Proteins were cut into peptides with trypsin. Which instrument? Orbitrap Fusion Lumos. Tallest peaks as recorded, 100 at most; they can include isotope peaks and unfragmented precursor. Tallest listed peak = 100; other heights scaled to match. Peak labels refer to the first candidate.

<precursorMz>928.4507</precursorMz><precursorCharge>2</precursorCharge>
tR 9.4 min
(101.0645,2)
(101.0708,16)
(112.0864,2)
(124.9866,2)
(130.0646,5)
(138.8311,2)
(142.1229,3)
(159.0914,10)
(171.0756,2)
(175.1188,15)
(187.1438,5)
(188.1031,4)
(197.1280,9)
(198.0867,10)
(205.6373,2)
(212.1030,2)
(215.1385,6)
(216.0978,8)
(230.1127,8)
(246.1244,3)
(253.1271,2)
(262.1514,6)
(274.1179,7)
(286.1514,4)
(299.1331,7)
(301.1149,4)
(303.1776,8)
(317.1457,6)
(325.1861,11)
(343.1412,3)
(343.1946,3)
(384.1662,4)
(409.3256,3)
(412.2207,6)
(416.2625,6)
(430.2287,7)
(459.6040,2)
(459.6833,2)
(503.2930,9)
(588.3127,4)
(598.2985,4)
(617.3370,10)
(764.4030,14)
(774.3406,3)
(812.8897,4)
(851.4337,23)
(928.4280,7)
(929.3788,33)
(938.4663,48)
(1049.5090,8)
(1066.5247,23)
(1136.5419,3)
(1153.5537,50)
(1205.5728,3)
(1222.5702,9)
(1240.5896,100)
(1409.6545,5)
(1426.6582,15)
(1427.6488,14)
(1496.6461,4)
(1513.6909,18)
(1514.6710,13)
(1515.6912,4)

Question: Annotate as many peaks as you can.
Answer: 101.0708 (Q immonium), 112.0864 (R-NH3 immonium), 159.0914 (W immonium), 175.1188 (y1), 187.1438 (a2), 188.1031 (internal QS-CO), 197.1280 (b2-H2O), 198.0867 (internal QS-H2O), 212.1030 (internal TQ-H2O), 215.1385 (b2), 216.0978 (internal QS), 230.1127 (internal TQ), 246.1244 (internal SW-CO), 274.1179 (internal SW), 286.1514 (y2-NH3), 299.1331 (internal TQS-H2O), 303.1776 (y2), 317.1457 (internal TQS), 325.1861 (b3-H2O), 343.1946 (b3), 412.2207 (b4-H2O), 416.2625 (y3), 430.2287 (b4), 503.2930 (y4), 598.2985 (b5-H2O), 617.3370 (y5), 764.4030 (y6), 851.4337 (y7), 938.4663 (y8), 1049.5090 (y9-NH3), 1066.5247 (y9), 1136.5419 (y10-NH3), 1153.5537 (y10), 1222.5702 (y11-H2O), 1240.5896 (y11), 1409.6545 (y12-NH3), 1426.6582 (y12), 1513.6909 (y13)

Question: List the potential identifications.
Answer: LTQSWSSQSSFNSLQR
Chance of being right: 99%

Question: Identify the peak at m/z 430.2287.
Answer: m/z 430.2287: b4, the first 4 residues (LTQS), charge 1+.

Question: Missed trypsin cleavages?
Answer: It has none.

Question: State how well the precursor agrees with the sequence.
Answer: The error is +0.4 ppm relative to the theoretical m/z of 928.4503.

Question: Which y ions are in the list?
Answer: y1, y2, y3, y4, y5, y6, y7, y8, y9, y10, y11, y12 and y13.